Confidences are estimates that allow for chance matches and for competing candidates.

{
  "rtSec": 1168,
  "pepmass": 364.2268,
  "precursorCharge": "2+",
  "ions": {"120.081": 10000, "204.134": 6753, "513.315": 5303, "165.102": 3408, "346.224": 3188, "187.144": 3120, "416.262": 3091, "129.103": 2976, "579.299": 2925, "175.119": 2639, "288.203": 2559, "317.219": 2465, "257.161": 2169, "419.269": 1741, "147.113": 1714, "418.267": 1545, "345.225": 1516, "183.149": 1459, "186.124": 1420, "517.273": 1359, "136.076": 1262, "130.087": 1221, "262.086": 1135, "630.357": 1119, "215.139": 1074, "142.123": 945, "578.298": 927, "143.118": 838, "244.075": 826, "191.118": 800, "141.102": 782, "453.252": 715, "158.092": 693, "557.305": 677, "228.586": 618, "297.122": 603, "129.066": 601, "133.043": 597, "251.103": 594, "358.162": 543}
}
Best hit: ITPAGLR
Match confidence: 0.50
Also possible: LTPAGIR (0.50)
These differ only by I and L, which have the same mass.
Fragment matches (top candidate): 158.092 -> y1-NH3 | 175.119 -> y1 | 187.144 -> a2 | 215.139 -> b2 | 257.161 -> y5++ | 288.203 -> y2 | 345.225 -> y3 | 416.262 -> y4 | 513.315 -> y5

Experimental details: Material from Moorella thermoacetica ATCC 39073 was analysed. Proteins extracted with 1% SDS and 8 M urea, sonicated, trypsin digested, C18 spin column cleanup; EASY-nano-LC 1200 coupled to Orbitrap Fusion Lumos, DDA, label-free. Sample details: strain: ATCC 39073. Digestion: trypsin. The instrument in this experiment was Orbitrap Fusion Lumos; ions were fragmented by HCD.